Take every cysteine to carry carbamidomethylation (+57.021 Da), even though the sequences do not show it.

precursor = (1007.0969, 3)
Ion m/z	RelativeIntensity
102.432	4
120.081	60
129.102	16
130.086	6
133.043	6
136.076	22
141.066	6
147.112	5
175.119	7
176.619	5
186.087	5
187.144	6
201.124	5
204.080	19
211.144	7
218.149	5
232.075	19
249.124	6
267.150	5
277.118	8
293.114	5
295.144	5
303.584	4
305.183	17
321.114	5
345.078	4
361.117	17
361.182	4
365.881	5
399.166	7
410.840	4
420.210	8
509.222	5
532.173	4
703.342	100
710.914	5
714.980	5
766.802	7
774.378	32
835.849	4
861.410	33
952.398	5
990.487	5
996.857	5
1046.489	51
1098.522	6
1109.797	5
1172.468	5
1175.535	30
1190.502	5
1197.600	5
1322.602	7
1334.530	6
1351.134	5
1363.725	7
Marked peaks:
147.112: y1
218.149: y2
305.183: y3
420.210: y4
703.342: y6
774.378: y7
861.410: y8
1046.489: y10
1175.535: y11
1322.602: y12
232.075: b2
361.117: b3
1334.530: b11
129.102: y1-H2O
130.086: y1-NH3
201.124: y2-NH3
766.802: b13-H2O²⁺
133.043: a1
204.080: a2
186.087: internal GQ
249.124: internal FE-CO
267.150: internal FF-CO
277.118: internal FE
293.114: internal EY
295.144: internal FF
399.166: internal PWD
120.081: immonium F
136.076: immonium Y
Sequence: CAEGYGFKEEYESFFEGQSAPWDSAK 99%
Mods: only the fixed ones
Intensity explained: 79%
Species: Homo sapiens
Precursor neutral mass: 3018.269 Da
Order not fixed by the main ion series: C1-A2, G4-Y11, E12-F14, G17-Q18, P21-W22

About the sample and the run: The sample was prepared from Homo sapiens. The sample: material: kidney tissue; method: LC-MS/MS, Q Exactive HF. The peptides come from proteins digested with trypsin. Fragmentation = HCD.